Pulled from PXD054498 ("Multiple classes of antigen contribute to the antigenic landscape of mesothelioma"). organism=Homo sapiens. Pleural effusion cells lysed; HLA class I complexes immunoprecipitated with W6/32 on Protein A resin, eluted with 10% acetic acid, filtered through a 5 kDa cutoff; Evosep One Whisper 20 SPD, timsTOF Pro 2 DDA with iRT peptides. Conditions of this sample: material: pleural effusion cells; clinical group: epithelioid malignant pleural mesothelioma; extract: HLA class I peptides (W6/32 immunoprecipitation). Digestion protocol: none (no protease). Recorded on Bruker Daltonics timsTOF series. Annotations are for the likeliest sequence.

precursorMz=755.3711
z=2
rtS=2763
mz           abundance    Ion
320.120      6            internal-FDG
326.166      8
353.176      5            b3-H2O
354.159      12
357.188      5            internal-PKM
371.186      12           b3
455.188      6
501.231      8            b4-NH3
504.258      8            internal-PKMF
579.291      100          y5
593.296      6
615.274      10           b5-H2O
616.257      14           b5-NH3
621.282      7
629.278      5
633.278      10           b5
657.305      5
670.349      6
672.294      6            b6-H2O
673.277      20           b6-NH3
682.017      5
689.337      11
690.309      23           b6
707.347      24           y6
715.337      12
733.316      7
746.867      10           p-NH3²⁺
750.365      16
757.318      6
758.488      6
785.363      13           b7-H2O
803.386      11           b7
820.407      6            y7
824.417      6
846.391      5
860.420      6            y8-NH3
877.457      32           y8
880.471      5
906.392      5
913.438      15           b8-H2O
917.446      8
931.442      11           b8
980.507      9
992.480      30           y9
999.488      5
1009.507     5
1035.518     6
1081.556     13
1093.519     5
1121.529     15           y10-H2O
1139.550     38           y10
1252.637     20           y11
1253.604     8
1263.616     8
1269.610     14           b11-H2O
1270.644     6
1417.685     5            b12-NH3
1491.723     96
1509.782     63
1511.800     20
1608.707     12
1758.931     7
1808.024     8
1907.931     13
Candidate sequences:
1) QEIFDGIQPKMFG (confidence 0.99)
Formula: C69H104N16O20S
Calculated monoisotopic mass: 1508.7334 Da
Precursor error: -3.8 ppm
Backbone bonds with an ion: 7 of 12
Precursor neutral mass: 1508.728 Da